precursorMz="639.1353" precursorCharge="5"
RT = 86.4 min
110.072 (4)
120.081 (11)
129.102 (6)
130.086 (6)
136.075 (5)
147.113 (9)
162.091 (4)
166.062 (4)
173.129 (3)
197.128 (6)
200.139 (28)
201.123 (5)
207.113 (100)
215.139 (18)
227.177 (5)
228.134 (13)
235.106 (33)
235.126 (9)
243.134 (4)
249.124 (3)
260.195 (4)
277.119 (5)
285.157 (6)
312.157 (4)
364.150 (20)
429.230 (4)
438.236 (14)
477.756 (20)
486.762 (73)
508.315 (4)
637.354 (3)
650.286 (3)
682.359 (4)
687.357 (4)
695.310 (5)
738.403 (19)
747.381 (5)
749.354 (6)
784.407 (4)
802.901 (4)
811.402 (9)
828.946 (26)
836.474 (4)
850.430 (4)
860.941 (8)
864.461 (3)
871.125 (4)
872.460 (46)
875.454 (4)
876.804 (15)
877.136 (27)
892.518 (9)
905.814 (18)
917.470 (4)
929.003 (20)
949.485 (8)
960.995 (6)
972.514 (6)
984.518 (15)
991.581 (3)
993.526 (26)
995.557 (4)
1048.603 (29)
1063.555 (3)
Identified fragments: 147.113 y1, 260.195 y2, 508.315 y4, 637.354 y5, 738.403 y6, 875.454 y7, 438.236 y7^2, 972.514 y8, 486.762 y8^2, 747.381 y12^2, 811.402 y13^2, 860.941 y14^2, 917.470 y15^2, 960.995 y16^2, 876.804 y22^3, 905.814 y23^3, 235.106 b2, 364.150 b3, 129.102 y1-H2O, 130.086 y1-NH3, 429.230 y7-H2O^2, 477.756 y8-H2O^2, 802.901 y13-NH3^2, 207.113 a2, 173.129 int. IS-CO, 197.128 int. TL-H2O, 200.139 int. VQ-CO, 201.123 int. IS, 215.139 int. TL, 228.134 int. VQ, 243.134 int. EI, 249.124 int. FT, 277.119 int. FE, 110.072 H immonium, 120.081 F immonium, 136.075 Y immonium, 877.136 y22^3+i
ID: SFEISPNRVQISLVQYSRDPHTEFTLK - 99%
PTMs: none; Formula: C143H223N39O44; Theoretical neutral mass: 3190.6411 Da; Error: -0.3 ppm; Explained intensity: 67%; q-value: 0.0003; Organism: Mus musculus; Neutral mass: 3190.640 Da; Stretches of unproven order: S1-F2, P6-I11, Y16-D19, F24-T25

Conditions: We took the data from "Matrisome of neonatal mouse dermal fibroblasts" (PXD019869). This sample is of Mus musculus origin. Sample conditions: material: extracellular matrix deposited by neonatal dermal fibroblasts; genotype: wild type; extract: decellularized matrix, urea solubilized, deglycosylated, Lys-C/trypsin digest. The digest was prepared with trypsin. Which instrument? LTQ Orbitrap Velos.